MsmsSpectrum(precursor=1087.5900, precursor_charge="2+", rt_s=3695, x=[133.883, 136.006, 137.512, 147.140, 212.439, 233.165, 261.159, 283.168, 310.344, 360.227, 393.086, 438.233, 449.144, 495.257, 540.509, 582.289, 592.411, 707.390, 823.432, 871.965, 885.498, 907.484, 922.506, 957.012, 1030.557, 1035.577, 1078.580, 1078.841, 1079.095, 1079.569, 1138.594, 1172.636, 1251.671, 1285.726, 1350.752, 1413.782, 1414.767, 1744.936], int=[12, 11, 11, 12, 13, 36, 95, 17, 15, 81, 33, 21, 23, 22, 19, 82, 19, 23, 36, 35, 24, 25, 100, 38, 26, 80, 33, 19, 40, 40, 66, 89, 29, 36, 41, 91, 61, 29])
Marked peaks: y4 at 438.233; y5 +G at 495.257; y6 +S at 582.289; y8 +QL at 823.432; y9 +V at 922.506; y10 +I at 1035.577; y11 +H at 1172.636; y12 +L at 1285.726; y14 +GA at 1413.782; y14++ at 707.390; y17++ +SNQ at 871.965; y18++ +A at 907.484; y19++ +V at 957.012; y20++ +F at 1030.557; b2 +LF at 261.159; b3 +V at 360.227; b11 at 1138.594; b12 +I at 1251.671; b13 +V at 1350.752; a2 at 233.165; p-NH3++ at 1078.580
Peptide: LFVASNQGALHIVQLSGGSFK via the M+1 peak
Conf.: good
Modified residues: none
Theoretical neutral mass: 2172.1691 Da
Observed mass: 2173.165 Da (M+1 peak)
Order taken from the database: S5-Q7, G8-A9, Q14-L15, G18-K21

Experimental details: This one is from Homo sapiens. The protein sample was treated with trypsin for digestion. The peptide ions were fragmented by HCD.